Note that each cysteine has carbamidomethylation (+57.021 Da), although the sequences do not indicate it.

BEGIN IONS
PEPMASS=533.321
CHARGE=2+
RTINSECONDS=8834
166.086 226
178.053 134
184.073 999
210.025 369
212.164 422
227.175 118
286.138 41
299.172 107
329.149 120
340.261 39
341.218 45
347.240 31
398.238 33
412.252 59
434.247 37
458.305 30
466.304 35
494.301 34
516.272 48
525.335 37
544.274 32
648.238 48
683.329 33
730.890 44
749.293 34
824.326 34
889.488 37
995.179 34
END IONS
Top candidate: LLLLNAVYF
Reliability: firm, 98%
Modifications: none | Organism: Salmo salar | Cleavage: one end was not made by the enzyme
Ions assigned: 166.09 = y1, 329.15 = y2, 227.18 = b2, 340.26 = b3

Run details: The sample originates from Salmo salar. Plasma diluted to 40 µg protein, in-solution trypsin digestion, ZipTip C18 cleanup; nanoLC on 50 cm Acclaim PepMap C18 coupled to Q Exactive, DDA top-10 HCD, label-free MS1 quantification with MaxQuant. Sample details: material: blood plasma. The protein sample was treated with trypsin for digestion. The instrument was Q Exactive.